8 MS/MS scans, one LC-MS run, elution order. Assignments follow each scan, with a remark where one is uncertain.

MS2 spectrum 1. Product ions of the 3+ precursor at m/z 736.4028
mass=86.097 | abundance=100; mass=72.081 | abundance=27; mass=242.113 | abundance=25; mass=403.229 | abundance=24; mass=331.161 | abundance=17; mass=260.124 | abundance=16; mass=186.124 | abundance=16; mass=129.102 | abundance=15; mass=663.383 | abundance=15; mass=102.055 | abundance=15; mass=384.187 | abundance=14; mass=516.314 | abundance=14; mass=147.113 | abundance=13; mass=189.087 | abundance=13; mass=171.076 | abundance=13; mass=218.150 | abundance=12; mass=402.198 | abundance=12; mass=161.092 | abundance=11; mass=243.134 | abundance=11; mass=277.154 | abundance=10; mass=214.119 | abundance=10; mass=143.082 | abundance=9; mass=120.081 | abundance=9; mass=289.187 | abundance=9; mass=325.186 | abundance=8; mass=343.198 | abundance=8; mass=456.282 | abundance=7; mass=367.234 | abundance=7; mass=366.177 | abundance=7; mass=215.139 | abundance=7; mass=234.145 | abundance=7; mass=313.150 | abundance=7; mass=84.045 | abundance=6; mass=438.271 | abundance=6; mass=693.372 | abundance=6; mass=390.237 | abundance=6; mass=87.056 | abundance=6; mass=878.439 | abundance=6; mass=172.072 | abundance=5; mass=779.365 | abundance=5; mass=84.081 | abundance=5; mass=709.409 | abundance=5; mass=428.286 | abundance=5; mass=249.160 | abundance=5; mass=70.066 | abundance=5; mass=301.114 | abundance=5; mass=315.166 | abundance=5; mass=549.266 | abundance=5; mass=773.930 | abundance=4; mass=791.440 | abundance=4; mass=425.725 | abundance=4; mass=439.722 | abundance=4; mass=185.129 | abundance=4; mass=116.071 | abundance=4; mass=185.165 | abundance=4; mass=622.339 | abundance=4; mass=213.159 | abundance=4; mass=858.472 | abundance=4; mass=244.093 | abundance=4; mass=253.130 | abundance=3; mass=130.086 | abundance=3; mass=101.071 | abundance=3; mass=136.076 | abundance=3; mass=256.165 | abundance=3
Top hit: STAAAFLEGKPNITLASSTISK
Confidence: 0.90
Other candidates: none close
Theoretical neutral mass: 2206.1845 Da
Mass error: +0.9 ppm
Cleavages seen: 9 of 21
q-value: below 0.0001
Assignments: 70.066 (immonium P), 84.045 (immonium E-H2O), 84.081 (immonium K-NH3), 86.097 (immonium L/I), 87.056 (immonium N), 102.055 (immonium E), 120.081 (immonium F), 129.102 (y1-H2O), 130.086 (y1-NH3), 143.082 (internal AA), 147.113 (y1), 161.092 (a2), 171.076 (b2-H2O), 185.129 (internal LA), 186.124 (internal GK), 189.087 (b2), 214.119 (internal AAA), 215.139 (internal IT), 234.145 (y2), 242.113 (b3-H2O), 243.134 (internal LE), 260.124 (b3), 313.150 (b4-H2O), 315.166 (internal EGK), 325.186 (internal PNI), 331.161 (b4), 384.187 (b5-H2O), 402.198 (b5), 549.266 (b6), 622.339 (y6), 693.372 (y7)

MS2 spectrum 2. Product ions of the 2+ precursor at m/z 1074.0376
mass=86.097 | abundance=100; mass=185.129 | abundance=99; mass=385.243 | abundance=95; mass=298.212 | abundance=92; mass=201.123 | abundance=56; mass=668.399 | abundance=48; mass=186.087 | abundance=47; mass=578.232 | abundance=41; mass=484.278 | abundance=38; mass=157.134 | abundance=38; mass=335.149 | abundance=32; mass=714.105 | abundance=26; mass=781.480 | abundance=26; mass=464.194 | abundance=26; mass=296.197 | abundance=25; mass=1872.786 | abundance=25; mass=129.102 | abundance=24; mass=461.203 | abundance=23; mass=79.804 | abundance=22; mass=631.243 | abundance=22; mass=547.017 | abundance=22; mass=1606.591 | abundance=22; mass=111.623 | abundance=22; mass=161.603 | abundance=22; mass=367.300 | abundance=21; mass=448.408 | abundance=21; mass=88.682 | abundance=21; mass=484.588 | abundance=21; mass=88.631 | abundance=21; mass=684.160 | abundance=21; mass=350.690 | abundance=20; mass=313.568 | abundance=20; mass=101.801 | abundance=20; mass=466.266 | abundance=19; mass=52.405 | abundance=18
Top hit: AIISPSVLASDLSDLSNEC[Carbamidomethyl]R
Confidence: 0.90
Other candidates: none close
Theoretical neutral mass: 2146.0576 Da
Mass error: +1.4 ppm
Cleavages seen: 8 of 19
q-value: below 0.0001
Assignments: 86.097 (immonium L/I), 157.134 (a2), 185.129 (b2), 201.123 (internal IS), 298.212 (b3), 335.149 (y2), 385.243 (b4), 464.194 (y3), 578.232 (y4), 668.399 (b7), 781.480 (b8)

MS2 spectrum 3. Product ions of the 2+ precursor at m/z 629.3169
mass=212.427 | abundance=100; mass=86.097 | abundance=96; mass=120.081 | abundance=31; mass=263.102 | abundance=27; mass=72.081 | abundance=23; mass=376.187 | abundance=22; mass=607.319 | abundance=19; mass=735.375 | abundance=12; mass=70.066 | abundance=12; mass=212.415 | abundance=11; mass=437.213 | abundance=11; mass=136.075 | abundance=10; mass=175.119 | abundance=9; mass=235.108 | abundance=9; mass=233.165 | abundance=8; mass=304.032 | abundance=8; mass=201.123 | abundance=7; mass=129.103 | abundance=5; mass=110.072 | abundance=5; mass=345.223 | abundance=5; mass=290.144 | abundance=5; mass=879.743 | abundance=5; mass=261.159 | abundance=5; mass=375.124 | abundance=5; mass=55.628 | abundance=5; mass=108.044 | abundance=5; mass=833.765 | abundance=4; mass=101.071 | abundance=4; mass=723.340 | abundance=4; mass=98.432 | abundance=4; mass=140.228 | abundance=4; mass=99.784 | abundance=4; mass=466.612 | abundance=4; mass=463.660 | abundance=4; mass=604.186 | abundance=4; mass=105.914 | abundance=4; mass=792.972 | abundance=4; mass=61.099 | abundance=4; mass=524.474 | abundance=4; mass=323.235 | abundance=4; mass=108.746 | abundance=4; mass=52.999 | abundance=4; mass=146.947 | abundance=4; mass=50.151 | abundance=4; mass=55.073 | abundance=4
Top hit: FDLFQGIFDR
Confidence: 0.99
Other candidates: none close
Theoretical neutral mass: 1256.6190 Da
Mass error: +0.2 ppm
Cleavages seen: 7 of 9
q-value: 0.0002
Assignments: 86.097 (immonium L/I), 101.071 (immonium Q), 120.081 (immonium F), 175.119 (y1), 233.165 (internal LF-CO), 235.108 (a2), 261.159 (internal LF), 263.102 (b2), 290.144 (y2), 376.187 (b3), 437.213 (y3), 607.319 (y5), 735.375 (y6)

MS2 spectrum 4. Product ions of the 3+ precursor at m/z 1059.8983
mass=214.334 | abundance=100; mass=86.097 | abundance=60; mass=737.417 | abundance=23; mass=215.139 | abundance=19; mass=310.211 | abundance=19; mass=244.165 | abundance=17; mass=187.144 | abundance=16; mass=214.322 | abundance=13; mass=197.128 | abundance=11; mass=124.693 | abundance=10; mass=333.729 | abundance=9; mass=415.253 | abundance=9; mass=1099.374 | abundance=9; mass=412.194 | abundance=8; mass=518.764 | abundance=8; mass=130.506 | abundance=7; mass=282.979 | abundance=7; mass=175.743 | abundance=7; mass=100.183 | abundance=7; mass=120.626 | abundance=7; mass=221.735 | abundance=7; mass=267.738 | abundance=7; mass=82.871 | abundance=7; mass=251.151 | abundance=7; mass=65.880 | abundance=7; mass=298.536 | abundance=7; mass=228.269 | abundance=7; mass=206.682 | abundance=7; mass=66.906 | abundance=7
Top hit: ITISSDEAQSIIEQHIAYLQSLPPADLPK
Confidence: 0.60
Other candidates: something else (prob. 0.40)
Assignments: 86.097 (immonium L/I), 187.144 (a2), 197.128 (b2-H2O), 215.139 (b2), 244.165 (y2), 251.151 (internal HI), 310.211 (b3-H2O), 415.253 (b4), 737.417 (y7)

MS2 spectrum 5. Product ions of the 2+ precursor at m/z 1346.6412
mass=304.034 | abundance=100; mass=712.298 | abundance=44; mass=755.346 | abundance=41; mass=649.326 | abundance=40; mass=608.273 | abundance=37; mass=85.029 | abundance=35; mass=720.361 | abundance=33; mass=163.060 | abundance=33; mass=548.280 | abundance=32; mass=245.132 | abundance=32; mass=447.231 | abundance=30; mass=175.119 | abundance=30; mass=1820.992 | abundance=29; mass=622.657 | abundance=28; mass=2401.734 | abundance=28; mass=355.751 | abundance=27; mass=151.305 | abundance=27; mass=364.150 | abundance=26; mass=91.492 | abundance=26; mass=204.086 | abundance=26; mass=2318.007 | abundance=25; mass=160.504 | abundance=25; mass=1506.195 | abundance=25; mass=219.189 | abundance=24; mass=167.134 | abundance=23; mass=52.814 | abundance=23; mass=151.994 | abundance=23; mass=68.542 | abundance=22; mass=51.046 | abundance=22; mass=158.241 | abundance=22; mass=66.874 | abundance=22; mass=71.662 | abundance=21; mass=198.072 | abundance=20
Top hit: MLYEAFPMSFLTEQAGGVATTGSQR
Confidence: 0.90
Other candidates: none close
Theoretical neutral mass: 2691.2673 Da
Mass error: +0.2 ppm
Cleavages seen: 8 of 24
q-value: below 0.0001
Assignments: 175.119 (y1), 245.132 (b2), 364.150 (internal YEA), 447.231 (y4), 548.280 (y5), 608.273 (b5), 649.326 (y6), 720.361 (y7), 755.346 (b6)

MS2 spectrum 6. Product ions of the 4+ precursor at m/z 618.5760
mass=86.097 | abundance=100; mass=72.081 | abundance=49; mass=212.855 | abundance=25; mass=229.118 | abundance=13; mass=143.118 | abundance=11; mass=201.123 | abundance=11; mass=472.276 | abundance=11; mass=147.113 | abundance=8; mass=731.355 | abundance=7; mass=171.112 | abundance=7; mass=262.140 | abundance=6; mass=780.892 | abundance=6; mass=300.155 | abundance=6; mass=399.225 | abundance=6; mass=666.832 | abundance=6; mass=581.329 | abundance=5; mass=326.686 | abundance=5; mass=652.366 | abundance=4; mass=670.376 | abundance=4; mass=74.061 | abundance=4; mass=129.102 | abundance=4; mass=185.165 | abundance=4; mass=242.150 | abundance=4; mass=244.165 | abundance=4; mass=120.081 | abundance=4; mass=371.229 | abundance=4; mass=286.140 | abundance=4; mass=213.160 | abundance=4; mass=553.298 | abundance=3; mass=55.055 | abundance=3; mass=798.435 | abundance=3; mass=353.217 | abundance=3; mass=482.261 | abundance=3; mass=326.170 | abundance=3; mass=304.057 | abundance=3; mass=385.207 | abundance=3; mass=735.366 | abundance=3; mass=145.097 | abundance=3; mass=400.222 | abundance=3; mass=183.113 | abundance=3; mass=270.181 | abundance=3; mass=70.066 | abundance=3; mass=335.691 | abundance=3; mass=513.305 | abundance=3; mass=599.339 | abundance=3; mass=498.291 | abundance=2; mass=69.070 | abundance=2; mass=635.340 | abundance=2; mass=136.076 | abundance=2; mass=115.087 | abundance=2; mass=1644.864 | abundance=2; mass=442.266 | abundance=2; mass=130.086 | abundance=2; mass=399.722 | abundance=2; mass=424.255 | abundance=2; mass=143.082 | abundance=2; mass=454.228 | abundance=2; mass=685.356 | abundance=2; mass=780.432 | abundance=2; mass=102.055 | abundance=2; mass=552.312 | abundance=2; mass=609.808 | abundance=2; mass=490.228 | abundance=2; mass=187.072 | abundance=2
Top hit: LDAVVTAAGIVENFVAHEYPIDK
Confidence: 0.99
Other candidates: none close
Theoretical neutral mass: 2470.2744 Da
Mass error: +0.2 ppm
Cleavages seen: 15 of 22
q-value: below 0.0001
Assignments: 70.066 (immonium P), 72.081 (immonium V), 74.061 (y1++), 86.097 (immonium L/I), 102.055 (immonium E), 115.087 (internal AA-CO), 120.081 (immonium F), 129.102 (y1-H2O), 130.086 (y1-NH3), 136.076 (immonium Y), 143.082 (internal AA), 143.118 (internal AV-CO), 147.113 (y1), 171.112 (internal AV), 185.165 (internal IV-CO), 187.072 (internal DA), 201.123 (a2), 213.160 (internal IV), 229.118 (b2), 242.150 (internal AGI), 262.140 (y2), 270.181 (internal AVV), 286.140 (internal DAV), 300.155 (b3), 326.170 (internal PID), 371.229 (a4), 385.207 (internal DAVV), 399.225 (b4), 472.276 (y4), 490.228 (internal VENF), 498.291 (b5), 581.329 (b6-H2O), 599.339 (b6), 609.808 (y10++), 635.340 (y5), 652.366 (b7-H2O), 666.832 (y11++), 670.376 (b7), 731.355 (y12++), 780.432 (b9-H2O), 780.892 (y13++), 798.435 (b9)

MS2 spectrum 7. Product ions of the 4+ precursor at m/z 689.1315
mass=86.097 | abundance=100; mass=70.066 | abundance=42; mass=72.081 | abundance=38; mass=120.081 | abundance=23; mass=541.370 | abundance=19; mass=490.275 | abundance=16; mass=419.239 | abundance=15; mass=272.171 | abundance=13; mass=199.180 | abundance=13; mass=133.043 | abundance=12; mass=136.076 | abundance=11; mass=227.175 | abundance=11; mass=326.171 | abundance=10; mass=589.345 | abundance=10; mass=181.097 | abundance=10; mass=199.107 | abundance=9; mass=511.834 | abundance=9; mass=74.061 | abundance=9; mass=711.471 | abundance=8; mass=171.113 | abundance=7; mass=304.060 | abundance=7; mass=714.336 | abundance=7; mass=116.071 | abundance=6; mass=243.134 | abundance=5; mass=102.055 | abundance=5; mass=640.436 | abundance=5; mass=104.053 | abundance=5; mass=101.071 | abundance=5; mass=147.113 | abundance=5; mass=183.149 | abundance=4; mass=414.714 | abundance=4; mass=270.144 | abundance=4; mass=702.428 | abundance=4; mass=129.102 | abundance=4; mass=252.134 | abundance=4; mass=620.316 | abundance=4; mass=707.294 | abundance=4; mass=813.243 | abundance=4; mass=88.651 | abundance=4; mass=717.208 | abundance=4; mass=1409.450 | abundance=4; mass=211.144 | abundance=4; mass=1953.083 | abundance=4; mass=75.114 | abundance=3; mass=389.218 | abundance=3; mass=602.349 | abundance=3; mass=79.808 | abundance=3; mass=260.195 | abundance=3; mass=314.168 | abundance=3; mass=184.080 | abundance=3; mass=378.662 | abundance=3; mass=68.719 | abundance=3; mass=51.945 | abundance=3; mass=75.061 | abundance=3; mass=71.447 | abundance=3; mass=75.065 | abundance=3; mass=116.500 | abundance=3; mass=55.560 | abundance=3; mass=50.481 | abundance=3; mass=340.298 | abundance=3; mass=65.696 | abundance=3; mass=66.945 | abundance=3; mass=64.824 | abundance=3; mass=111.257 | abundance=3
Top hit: ILGFADAAC[Carbamidomethyl]APIDFPTAPTLAVPLALK
Confidence: 0.90
Other candidates: none close
Theoretical neutral mass: 2752.4874 Da
Mass error: +3.5 ppm
Cleavages seen: 7 of 26
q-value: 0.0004
Assignments: 70.066 (immonium P), 72.081 (immonium V), 74.061 (y1++), 86.097 (immonium L/I), 120.081 (immonium F), 129.102 (y1-H2O), 133.043 (immonium C(cam)), 147.113 (y1), 171.113 (internal LG), 181.097 (internal PT-H2O), 183.149 (internal PI-CO), 199.107 (internal PT), 199.180 (a2), 211.144 (internal PI), 227.175 (b2), 252.134 (internal PTA-H2O), 260.195 (y2), 270.144 (internal PTA), 326.171 (internal PID), 389.218 (internal LGFA), 511.834 (y10++), 541.370 (y5), 640.436 (y6), 711.471 (y7)

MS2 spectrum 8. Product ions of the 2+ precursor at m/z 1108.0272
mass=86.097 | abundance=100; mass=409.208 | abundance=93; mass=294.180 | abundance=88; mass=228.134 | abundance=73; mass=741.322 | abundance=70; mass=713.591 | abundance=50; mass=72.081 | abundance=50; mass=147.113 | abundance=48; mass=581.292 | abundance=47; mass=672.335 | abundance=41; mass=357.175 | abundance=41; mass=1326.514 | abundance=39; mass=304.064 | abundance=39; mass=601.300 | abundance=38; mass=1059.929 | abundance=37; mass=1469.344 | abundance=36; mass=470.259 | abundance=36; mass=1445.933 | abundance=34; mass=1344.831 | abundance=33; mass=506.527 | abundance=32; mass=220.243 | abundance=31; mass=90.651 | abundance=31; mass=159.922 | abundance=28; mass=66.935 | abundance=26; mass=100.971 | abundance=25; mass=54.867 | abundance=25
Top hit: AGVIEMAIEC[Carbamidomethyl]LSSIC[Carbamidomethyl]ATDFK
Confidence: 0.90
Other candidates: none close
Theoretical neutral mass: 2214.0371 Da
Mass error: +1.3 ppm
Cleavages seen: 9 of 19
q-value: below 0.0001
Assignments: 72.081 (immonium V), 86.097 (immonium L/I), 147.113 (y1), 228.134 (b3), 294.180 (y2), 409.208 (y3), 470.259 (b5), 581.292 (y5), 601.300 (b6), 672.335 (b7), 741.322 (y6)

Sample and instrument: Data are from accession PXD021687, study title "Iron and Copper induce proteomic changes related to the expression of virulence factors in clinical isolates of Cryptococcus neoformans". Taxon: Cryptococcus neoformans VNI. Cleaved with trypsin. Note that the instrument was Q Exactive HF.